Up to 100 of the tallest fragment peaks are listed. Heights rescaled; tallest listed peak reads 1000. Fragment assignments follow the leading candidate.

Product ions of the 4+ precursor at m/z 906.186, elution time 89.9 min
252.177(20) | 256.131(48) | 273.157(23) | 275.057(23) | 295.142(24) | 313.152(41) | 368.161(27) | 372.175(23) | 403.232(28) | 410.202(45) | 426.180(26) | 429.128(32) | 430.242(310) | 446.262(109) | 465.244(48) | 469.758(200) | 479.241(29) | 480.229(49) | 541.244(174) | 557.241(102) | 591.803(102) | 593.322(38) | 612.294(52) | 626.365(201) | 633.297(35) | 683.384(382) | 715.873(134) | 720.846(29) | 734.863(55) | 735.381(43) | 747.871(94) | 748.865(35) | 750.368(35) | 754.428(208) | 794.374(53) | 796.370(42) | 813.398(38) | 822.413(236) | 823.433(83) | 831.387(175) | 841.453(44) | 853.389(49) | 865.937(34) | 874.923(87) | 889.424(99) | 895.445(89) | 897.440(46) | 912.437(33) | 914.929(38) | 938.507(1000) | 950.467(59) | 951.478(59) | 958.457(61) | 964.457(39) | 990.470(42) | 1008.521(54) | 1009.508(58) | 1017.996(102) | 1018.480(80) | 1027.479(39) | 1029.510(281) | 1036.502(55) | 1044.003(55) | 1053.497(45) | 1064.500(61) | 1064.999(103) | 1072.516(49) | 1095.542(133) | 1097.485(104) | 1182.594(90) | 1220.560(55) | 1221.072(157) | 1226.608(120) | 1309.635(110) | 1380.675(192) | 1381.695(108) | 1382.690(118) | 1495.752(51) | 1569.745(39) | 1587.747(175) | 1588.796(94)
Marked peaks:
ion	m/z
y4	430.24
y6 +PV	626.37
y7 +G	683.38
y8 +A	754.43
y9 +S	841.45
y10 +P	938.51
y10++	469.76
y12 +PM[Oxidation]	1182.59
y12++	591.80
y16++	747.87
y17++ +M	813.40
y22++	1018.00
b10	1029.51
b16	1587.75
b16++	794.37
b22++	1064.50
b26++	1220.56
y9-H2O	823.43
y15-NH3	1380.68
y16-CH4SO++	715.87
b16-H2O	1569.75
int PSA	256.13
int PSAG	313.15
int PSAGP	410.20
int PPFH	479.24
int PPGPM	480.23
int PSAGPM	541.24
int PSAGPM[Oxidation]	557.24
b22++ iso1	1065.00
Possible identities:
1) APPFHPPGPMPSVGSMPSAGPMPSAGPM[Oxidation]PSAGPVPSAR [0.90]
Modifications: oxidation on M28
Molecular formula: C159H245N43O46S4
Share of listed intensity explained: 57%
Protein: Proline-, glutamic acid- and leucine-rich protein 1 (PELP1, Q8IZL8)
Location: 662-699
Protein's organism: Homo sapiens
Neutral mass: 3620.715 Da
Order not fixed by the main ion series: A1-M10, P11-M16, P17-P21, P23-G26, P27-M28, P33-V34, P35-R38

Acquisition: The sample was sourced from Homo sapiens. Proteolytic enzyme: trypsin. Fragmented using HCD.